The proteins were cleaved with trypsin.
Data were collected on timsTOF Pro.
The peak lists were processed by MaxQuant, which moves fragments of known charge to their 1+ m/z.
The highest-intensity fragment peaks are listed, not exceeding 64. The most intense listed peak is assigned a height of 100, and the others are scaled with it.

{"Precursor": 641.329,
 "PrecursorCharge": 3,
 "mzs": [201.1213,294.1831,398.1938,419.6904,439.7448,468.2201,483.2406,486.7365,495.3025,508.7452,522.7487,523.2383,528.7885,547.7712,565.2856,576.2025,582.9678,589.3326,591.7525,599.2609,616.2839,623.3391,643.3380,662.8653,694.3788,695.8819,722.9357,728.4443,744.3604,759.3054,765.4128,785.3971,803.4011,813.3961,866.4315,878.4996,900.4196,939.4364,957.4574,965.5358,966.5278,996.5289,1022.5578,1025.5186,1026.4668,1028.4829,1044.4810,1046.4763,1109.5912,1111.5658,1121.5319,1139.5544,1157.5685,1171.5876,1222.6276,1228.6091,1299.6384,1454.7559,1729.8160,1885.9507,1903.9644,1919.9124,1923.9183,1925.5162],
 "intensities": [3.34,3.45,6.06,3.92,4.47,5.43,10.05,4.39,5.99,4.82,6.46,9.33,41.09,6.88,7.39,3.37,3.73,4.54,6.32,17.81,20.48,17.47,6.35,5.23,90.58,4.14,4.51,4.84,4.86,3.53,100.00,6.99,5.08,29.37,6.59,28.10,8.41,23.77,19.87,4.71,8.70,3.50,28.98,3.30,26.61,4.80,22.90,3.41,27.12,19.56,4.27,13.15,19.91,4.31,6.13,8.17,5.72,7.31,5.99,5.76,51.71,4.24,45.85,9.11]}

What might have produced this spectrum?
1) GTHTAMK(hib)SGSLAAESIFK (0.90)

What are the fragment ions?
[(294.1831, "y2"), (623.3391, "y5"), (694.3788, "y6"), (765.4128, "y7"), (878.4996, "y8"), (439.7448, "y8^2"), (965.5358, "y9"), (1022.5578, "y10"), (1109.5912, "y11"), (1454.7559, "y13"), (468.2201, "b5"), (599.2609, "b6"), (813.3961, "b7"), (900.4196, "b8"), (957.4574, "b9"), (1044.4810, "b10"), (522.7487, "b10^2"), (1157.5685, "b11"), (1228.6091, "b12"), (1299.6384, "b13"), (398.1938, "b7-H2O^2"), (939.4364, "b9-H2O"), (1026.4668, "b10-H2O"), (1139.5544, "b11-H2O"), (785.3971, "a7")]

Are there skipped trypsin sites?
There are none.